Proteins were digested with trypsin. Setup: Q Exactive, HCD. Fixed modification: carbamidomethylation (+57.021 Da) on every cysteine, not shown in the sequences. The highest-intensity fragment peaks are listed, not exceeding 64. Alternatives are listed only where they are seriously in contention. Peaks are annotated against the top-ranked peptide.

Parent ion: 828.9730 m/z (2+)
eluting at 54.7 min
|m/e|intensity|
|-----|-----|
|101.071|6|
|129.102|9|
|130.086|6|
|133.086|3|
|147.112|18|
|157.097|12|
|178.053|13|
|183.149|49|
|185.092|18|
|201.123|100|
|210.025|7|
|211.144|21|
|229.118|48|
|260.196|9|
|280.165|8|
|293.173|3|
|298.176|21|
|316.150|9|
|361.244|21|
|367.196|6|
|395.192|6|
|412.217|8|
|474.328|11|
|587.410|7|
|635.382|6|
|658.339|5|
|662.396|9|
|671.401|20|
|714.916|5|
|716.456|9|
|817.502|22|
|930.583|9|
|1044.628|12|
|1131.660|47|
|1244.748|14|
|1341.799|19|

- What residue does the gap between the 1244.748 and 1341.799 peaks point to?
  The gap is 97.051, which matches proline (P), residue mass 97.053.

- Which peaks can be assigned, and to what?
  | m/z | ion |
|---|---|
| 147.112 | y1+ +K |
| 260.196 | y2+ +L |
| 361.244 | y3+ +T |
| 474.328 | y4+ +L |
| 587.410 | y5+ +L |
| 716.456 | y6+ +E |
| 817.502 | y7+ +T |
| 930.583 | y8+ +L |
| 1044.628 | y9+ +N |
| 1131.660 | y10+ +S |
| 1244.748 | y11+ +L |
| 1341.799 | y12+ +P |
| 671.401 | y12++ |
| 714.916 | y13++ +S |
| 229.118 | b2+ +DI |
| 316.150 | b3+ +S |
| 129.102 | y1-H2O+ |
| 130.086 | y1-NH3+ |
| 662.396 | y12-H2O++ |
| 395.192 | b4-H2O+ |
| 201.123 | a2+ |
| 157.097 | SP-CO internal |
| 183.149 | PL-CO internal |
| 185.092 | SP internal |
| 211.144 | PL internal |
| 280.165 | ISP-H2O internal |
| 298.176 | ISP internal |
| 412.217 | PLSN internal |

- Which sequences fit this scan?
  DISPLSNLTELLTLK, 99%

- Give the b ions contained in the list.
  b2 and b3.

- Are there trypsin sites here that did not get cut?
  Zero missed sites.

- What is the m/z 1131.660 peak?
  The peak at m/z 1131.660 is assigned to y10+, which represents the last 10 residues (SNLTELLTLK), charge 1+.